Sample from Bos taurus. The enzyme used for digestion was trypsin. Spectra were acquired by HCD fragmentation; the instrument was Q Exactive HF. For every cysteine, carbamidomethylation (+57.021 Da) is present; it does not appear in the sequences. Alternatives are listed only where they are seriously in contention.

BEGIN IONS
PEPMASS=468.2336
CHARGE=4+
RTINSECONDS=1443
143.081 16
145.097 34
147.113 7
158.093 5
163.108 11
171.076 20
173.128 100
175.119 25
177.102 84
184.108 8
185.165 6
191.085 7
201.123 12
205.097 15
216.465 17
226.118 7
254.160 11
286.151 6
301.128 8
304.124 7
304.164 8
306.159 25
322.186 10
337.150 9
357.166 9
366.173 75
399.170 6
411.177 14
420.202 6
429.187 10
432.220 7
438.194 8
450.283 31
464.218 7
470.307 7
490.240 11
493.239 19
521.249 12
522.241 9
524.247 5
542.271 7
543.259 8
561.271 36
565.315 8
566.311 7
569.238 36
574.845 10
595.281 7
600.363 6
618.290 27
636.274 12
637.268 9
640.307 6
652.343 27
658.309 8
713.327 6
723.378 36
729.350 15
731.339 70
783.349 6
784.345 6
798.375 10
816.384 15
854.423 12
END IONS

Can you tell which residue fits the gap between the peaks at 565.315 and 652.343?
Measured gap 87.028 versus residue mass 87.032: a match to serine (S).

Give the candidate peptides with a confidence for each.
SLERPTSSASMASDFRK [99%]

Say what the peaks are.
* 147.113 = y_1
* 450.283 = y_3
* 565.315 = y_4
* 652.343 = y_5
* 723.378 = y_6
* 854.423 = y_7
* 201.123 = b_2
* 173.128 = a_2